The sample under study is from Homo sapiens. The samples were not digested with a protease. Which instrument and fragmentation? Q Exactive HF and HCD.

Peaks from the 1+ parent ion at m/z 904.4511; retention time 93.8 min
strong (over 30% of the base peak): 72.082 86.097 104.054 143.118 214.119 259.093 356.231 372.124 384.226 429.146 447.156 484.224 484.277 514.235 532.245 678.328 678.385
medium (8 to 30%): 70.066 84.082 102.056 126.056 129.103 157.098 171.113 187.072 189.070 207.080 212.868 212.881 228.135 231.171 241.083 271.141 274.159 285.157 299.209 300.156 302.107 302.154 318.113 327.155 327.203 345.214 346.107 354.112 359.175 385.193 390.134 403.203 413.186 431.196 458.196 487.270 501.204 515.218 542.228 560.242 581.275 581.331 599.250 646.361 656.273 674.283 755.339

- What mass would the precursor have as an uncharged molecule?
  First m/z − 1.00728, then × 1: 903.444 Da.

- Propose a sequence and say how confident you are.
  EEMGIGGVL
ID confidence: 0.99

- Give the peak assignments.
  231.171 is y2; 345.214 is y4; 646.361 is y7; 259.093 is b2; 390.134 is b3; 447.156 is b4; 560.242 is b5; 674.283 is b7; 327.203 is y4-18; 429.146 is b4-18; 542.228 is b5-18; 599.250 is b6-18; 656.273 is b7-18; 755.339 is b8-18; 102.056 is a1; 532.245 is a5; 214.119 is GGV internal; 228.135 is GIG internal; 285.157 is GIGG internal; 302.154 is MGI internal; 318.113 is EMG internal; 359.175 is MGIG internal; 431.196 is EMGI internal; 72.082 is imm. V; 86.097 is imm. L/I; 104.054 is imm. M

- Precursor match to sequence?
  The calculated value is m/z 904.4444, and the resulting error is +7.4 ppm.

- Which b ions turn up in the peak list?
  b2, b3, b4, b5 and b7.

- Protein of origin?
  ATP-citrate synthase (ACLY, P53396), residues 865 to 873.

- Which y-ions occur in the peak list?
  y2, y4 and y7.